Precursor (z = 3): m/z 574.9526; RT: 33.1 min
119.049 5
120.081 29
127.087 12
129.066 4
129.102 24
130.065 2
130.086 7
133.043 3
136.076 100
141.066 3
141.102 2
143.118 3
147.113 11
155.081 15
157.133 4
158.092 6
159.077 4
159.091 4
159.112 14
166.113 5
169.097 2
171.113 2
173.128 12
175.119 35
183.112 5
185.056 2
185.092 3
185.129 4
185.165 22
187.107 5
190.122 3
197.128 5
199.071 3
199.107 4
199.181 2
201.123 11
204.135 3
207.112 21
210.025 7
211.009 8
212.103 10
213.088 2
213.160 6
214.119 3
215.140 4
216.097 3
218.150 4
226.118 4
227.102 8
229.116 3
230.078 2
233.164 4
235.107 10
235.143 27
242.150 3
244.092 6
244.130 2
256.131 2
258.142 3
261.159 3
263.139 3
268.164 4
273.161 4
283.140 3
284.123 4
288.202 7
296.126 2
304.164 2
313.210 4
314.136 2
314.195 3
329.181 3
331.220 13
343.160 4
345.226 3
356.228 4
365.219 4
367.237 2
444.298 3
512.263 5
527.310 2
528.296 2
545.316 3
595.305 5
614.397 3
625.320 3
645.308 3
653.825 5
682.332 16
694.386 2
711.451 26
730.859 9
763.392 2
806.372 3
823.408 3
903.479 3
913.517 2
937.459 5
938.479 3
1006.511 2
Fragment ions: 136.076 immonium Y, 158.092 y(1)-NH3, 166.113 y(2)++, 175.119 y(1), 212.103 int PGG, 235.143 a(2), 263.139 b(2), 273.161 y(4)++, 284.123 int GPE, 296.126 int PES-H2O, 313.210 y(2)-H2O, 314.136 int PES, 314.195 y(2)-NH3, 331.220 y(2), 512.263 y(8)++, 527.310 y(4)-H2O, 545.316 y(4), 645.308 y(11)-NH3++, 653.825 y(11)++, 682.332 y(12)++, 730.859 y(13)++, 806.372 y(6)-NH3, 823.408 y(6)
Peptide matches:
#1 YVPGGPESIYDVDRR (99%)
Molecular formula: C76H115N21O25
Theoretical neutral mass: 1721.8373 Da
Explained intensity: 38%
Bonds covered: 8 of 14
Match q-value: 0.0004

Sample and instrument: enzyme=trypsin. Tandem mass spectra were obtained by HCD.